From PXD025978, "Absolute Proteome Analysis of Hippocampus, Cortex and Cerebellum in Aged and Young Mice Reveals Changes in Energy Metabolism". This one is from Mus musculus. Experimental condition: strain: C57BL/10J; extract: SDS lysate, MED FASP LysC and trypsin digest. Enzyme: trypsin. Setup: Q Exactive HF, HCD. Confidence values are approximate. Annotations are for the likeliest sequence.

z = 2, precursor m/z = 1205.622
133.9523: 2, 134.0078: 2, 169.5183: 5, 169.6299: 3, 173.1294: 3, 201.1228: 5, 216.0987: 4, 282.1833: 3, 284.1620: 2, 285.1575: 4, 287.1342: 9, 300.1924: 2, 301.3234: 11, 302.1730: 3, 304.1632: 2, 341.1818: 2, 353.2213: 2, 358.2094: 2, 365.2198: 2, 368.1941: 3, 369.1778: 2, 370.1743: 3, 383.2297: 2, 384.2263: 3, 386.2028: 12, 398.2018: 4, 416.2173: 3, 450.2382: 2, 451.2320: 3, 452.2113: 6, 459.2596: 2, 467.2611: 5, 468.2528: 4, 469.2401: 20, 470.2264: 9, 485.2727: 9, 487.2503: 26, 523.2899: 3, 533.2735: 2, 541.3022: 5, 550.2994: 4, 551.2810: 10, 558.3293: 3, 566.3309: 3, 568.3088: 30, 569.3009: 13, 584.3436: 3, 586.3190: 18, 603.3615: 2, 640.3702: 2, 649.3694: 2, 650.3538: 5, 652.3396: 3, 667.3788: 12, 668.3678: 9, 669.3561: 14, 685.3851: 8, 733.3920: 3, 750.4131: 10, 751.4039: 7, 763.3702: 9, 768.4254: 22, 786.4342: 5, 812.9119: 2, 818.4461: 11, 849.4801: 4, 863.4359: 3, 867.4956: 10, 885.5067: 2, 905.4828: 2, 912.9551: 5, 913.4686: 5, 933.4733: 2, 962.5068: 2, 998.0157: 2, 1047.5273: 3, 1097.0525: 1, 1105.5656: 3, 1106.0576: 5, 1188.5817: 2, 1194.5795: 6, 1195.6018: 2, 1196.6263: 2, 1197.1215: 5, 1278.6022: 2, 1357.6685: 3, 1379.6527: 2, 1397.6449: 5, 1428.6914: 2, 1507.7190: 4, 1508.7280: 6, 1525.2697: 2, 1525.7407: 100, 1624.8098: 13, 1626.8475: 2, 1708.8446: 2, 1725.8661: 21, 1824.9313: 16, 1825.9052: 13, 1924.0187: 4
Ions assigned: {"1525.7407": "y13", "568.3088": "b6-H2O", "487.2503": "b5", "768.4254": "b8-H2O", "1725.8661": "y15", "469.2401": "b5-H2O", "586.3190": "b6", "1824.9313": "y16", "569.3009": "b6-NH3", "1624.8098": "y14", "667.3788": "b7-H2O", "386.2028": "internal-VTNA", "818.4461": "y7", "867.4956": "b9-H2O", "668.3678": "b7-NH3", "763.3702": "y13++", "287.1342": "internal-TNA", "470.2264": "b5-NH3", "685.3851": "b7", "1194.5795": "y10", "1508.7280": "y13-NH3", "786.4342": "b8", "201.1228": "b2", "912.9551": "y16++", "1106.0576": "y20++ iso1", "1197.1215": "precursor-NH3++", "1507.7190": "y13-H2O", "398.2018": "b4-H2O", "285.1575": "internal-NAV", "1924.0187": "y17", "216.0987": "internal-TN", "558.3293": "a6", "384.2263": "internal-NAVV", "1047.5273": "y9", "863.4359": "y15++", "1105.5656": "y20++", "416.2173": "b4", "1357.6685": "y11", "173.1294": "a2", "282.1833": "internal-VVT-H2O", "302.1730": "b3", "284.1620": "b3-H2O", "962.5068": "y17++", "459.2596": "a5", "603.3615": "y5", "885.5067": "b9", "1428.6914": "y12", "300.1924": "internal-VVT", "1708.8446": "y15-NH3", "998.0157": "y18++", "1196.6263": "precursor-H2O++", "812.9119": "y14++", "933.4733": "y8", "1097.0525": "y20-NH3++"}
Best candidate: TVTNAVVTVPAYFNDSQRQATK - 99%
PTMs: none
Calculated mass: 2409.2288 Da
Intensity explained: 72%
Bonds covered: 15 of 21
Source protein: Heat shock cognate 71 kDa protein (Hspa8, P63017)
Taxon: Mus musculus
Residues whose order the peaks leave open: T1-V2, S16-Q17, R18-K22